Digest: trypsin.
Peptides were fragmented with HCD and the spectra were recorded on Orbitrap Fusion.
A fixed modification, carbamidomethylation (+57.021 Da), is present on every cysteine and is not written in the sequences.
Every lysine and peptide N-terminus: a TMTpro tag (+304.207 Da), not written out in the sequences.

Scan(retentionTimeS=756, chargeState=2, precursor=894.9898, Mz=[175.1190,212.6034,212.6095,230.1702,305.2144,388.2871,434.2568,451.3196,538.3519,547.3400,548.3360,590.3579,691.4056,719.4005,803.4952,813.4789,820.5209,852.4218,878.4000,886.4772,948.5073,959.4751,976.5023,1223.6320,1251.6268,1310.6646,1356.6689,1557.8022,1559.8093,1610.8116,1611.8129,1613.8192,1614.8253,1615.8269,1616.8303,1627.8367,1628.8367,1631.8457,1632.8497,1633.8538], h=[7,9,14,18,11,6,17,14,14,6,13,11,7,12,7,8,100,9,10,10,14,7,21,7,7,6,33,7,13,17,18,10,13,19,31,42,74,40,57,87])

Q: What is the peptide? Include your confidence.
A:
1) EREQEFQSK 99%

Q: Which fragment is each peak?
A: whole tag at 305.2144, b1 at 434.2568, y1 at 451.3196, y2 at 538.3519, b2 at 590.3579, a3 at 691.4056, b3 at 719.4005, y4 at 813.4789, precursor-NH3^2+ at 886.4772, a5 at 948.5073, b5-NH3 at 959.4751, b5 at 976.5023, a7 at 1223.6320, b7 at 1251.6268

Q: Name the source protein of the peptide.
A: V-type proton ATPase subunit G (Atp6v1g2, F7EMR7), residues 50 to 58; number of other genes with the same peptide: 1.

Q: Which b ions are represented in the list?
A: b1, b2, b3, b5 and b7.

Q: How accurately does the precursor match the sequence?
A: Since the calculated m/z is 894.9904, the error works out to -0.7 ppm.

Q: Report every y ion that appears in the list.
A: y1, y2 and y4.